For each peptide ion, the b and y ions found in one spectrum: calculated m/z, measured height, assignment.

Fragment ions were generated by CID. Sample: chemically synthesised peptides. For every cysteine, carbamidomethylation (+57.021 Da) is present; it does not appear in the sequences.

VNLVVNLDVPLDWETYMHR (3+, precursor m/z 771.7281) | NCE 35
327.203; 12% = b3
426.271; 9% = b4
525.340; 3% = b5
639.382; 2% = b6
674.311; 14% = y10++
707.329; 2% = y5
723.845; 9% = y11++
752.466; 3% = b7
781.359; 7% = y12++
836.372; 1% = y6
837.901; 11% = y13++
867.493; 1% = b8
894.922; 48% = y14++
944.457; 100% = y15++
966.562; 1% = b9
993.991; 47% = y16++
1022.451; 3% = y7
1050.533; 29% = y17++
1107.554; 3% = y18++
1347.615; 4% = y10

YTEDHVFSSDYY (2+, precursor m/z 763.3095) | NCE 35
265.118; 2% = b2
345.145; 39% = y2
394.161; 1% = b3
460.171; 4% = y3
509.188; 3% = b4
547.203; 7% = y4
591.241; 39% = b10++
631.254; 3% = y10++
634.235; 20% = y5
646.247; 11% = b5
672.773; 100% = b11++
681.778; 3% = y11++
745.315; 58% = b6
781.304; 11% = y6
880.372; 4% = y7
892.384; 66% = b7
979.416; 24% = b8
1017.431; 3% = y8
1066.448; 18% = b9
1132.458; 3% = y9
1181.475; 83% = b10
1261.501; 7% = y10
1344.538; 30% = b11
1362.548; 1% = y11

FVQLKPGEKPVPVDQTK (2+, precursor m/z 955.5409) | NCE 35
375.203; 20% = b3
376.219; 6% = y3
488.287; 13% = b4
491.246; 4% = y4
570.817; 2% = y10++
612.361; 2% = b11++
616.382; 2% = b5
647.854; 3% = y12++
687.367; 26% = y6
711.901; 5% = y13++
713.434; 2% = b6
767.935; 1% = b14++
768.443; 5% = y14++
770.456; 5% = b7
832.473; 4% = y15++
882.488; 4% = b16++
883.488; 14% = y8
899.499; 6% = b8
1011.583; 8% = y9
1027.594; 5% = b9
1140.626; 1% = y10
1197.647; 7% = y11
1223.715; 23% = b11
1294.700; 100% = y12
1419.836; 4% = b13
1422.795; 7% = y13
1534.863; 14% = b14
1535.879; 10% = y14

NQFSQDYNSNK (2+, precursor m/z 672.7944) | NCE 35
243.109; 26% = b2
261.156; 4% = y2
313.151; 2% = y5++
348.188; 9% = y3
390.177; 31% = b3
462.231; 18% = y4
477.209; 11% = b4
478.209; 4% = y8++
551.744; 5% = y9++
605.268; 12% = b5
615.773; 11% = y10++
625.294; 34% = y5
720.295; 11% = b6
740.321; 28% = y6
868.380; 21% = y7
883.358; 8% = b7
955.412; 76% = y8
997.401; 8% = b8
1084.433; 9% = b9
1102.480; 100% = y9
1198.476; 8% = b10
1230.539; 2% = y10

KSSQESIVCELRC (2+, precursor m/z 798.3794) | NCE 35
303.166; 2% = b3
335.150; 10% = y2
431.225; 4% = b4
448.234; 39% = y3
560.267; 12% = b5
577.276; 17% = y4
631.308; 2% = b11++
647.299; 6% = b6
690.816; 2% = y11++
709.359; 78% = b12++
734.332; 6% = y12++
737.307; 84% = y5
760.384; 20% = b7
836.375; 100% = y6
859.452; 24% = b8
949.459; 35% = y7
1019.483; 8% = b9
1036.491; 90% = y8
1148.525; 26% = b10
1165.534; 39% = y9
1261.609; 10% = b11
1293.593; 16% = y10
1380.625; 34% = y11
1417.710; 2% = b12
1467.657; 46% = y12

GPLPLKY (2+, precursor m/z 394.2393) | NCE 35
155.081; 21% = b2
182.081; 11% = y1
268.166; 42% = b3
310.176; 5% = y2
317.202; 15% = y5++
365.218; 1% = b4
365.729; 5% = y6++
423.260; 4% = y3
478.302; 4% = b5
520.313; 100% = y4
606.397; 12% = b6
633.397; 14% = y5